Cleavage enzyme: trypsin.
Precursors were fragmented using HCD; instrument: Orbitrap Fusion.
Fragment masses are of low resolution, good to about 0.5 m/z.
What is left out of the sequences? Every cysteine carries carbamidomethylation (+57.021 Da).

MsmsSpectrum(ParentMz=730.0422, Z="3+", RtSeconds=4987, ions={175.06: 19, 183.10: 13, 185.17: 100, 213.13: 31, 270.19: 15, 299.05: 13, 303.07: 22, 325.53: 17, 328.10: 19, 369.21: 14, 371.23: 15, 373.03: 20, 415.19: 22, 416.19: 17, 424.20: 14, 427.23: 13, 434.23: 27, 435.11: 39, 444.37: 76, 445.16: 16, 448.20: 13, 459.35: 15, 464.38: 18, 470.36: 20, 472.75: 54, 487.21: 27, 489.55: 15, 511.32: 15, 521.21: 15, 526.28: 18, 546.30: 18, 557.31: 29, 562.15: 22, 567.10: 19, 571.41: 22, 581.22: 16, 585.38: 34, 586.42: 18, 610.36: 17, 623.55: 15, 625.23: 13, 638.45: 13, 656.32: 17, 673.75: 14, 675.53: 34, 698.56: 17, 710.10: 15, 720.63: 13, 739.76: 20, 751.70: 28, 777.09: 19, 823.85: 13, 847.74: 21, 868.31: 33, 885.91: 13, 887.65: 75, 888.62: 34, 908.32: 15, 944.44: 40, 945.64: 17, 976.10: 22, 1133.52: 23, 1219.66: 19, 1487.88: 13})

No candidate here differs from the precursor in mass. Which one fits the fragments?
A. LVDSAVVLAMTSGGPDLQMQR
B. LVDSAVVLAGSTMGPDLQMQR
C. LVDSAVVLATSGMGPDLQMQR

It's C: LVDSAVVLATSGMGPDLQMQR. Matches among the b and y ions: 14 for A, 14 for B and 17 for C.

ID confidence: 99%
Fragment assignments: y1+ 175.06 | a2+ 185.17 | b2+ 213.13 | y2+ 303.07 | b3+ 328.10 | b4+ 415.19 | y3+ 434.23 | y7++ 444.37 | y8++ 472.75 | b12++ or a6+ 557.31 | y4+ 562.15 | y10++ or b6-H2O+ 567.10 | b6+ 585.38 | y11++ 610.36 | y5+ 675.53 | b9+ 868.31 | y17++ or y7+ 887.65 | y8+ 944.44 | y8+ iso1 945.64 | y11+ 1219.66